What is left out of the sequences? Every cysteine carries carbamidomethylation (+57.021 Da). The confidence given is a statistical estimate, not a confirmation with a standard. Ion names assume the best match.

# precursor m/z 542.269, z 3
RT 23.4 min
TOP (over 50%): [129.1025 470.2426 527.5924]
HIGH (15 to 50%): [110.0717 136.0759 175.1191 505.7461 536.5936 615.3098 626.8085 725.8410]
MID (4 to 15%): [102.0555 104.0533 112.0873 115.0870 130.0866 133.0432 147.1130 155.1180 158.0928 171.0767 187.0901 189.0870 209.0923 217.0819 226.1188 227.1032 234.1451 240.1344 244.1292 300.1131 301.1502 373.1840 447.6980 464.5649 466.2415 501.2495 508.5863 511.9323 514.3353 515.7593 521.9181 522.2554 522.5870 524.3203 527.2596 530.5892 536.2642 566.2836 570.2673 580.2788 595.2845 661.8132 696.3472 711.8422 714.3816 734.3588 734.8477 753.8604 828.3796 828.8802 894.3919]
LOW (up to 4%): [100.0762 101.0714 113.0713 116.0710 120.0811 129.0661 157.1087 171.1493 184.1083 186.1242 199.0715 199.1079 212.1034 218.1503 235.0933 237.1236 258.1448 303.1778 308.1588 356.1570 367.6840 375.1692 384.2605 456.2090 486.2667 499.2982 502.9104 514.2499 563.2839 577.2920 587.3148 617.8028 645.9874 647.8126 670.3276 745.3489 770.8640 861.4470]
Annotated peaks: {"175.1191": "y(1) +R", "303.1778": "y(2) +Q", "466.2415": "y(3) +Y", "595.2845": "y(4) +E", "456.2090": "y(6)++ +CR", "505.7461": "y(7)++ +V", "570.2673": "y(8)++ +E", "626.8085": "y(9)++ +L", "470.2426": "y(10)+++ +R", "508.5863": "y(11)+++ +D", "217.0819": "b(2) +TD", "373.1840": "b(3) +R", "486.2667": "b(4) +L", "615.3098": "b(5) +E", "308.1588": "b(5)++", "714.3816": "b(6) +V", "515.7593": "b(8)++ +CR", "580.2788": "b(9)++ +E", "661.8132": "b(10)++ +Y", "725.8410": "b(11)++ +Q", "157.1087": "y(1)-H2O", "158.0928": "y(1)-NH3", "734.3588": "y(5)-NH3", "367.6840": "y(5)-NH3++", "894.3919": "y(6)-NH3", "447.6980": "y(6)-NH3++", "617.8028": "y(9)-H2O++", "696.3472": "y(10)-NH3++", "753.8604": "y(11)-NH3++", "199.0715": "b(2)-H2O", "356.1570": "b(3)-NH3", "189.0870": "a(2)", "587.3148": "a(5)", "536.2642": "parent-H2O+++", "536.5936": "parent-NH3+++", "101.0714": "immonium Q", "102.0555": "immonium E", "112.0873": "immonium R-NH3", "133.0432": "immonium C(cam)", "136.0759": "immonium Y"}
Best hit: TDRLEVCREYQR, 99%
Mods: only the fixed ones | Theoretical neutral mass: 1623.7787 Da | Explained intensity: 50% | Bonds covered: 10 of 11 | Observed mass: 1623.785 Da | Order taken from the database: C7-R8

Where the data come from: Sample species: Homo sapiens. Sample conditions: strain: K562; material: cytoplasmic fraction; extract: total protein; method: nanoLC-MS/MS Q Exactive Plus, data-dependent. Cleavage enzyme: trypsin. These are HCD spectra.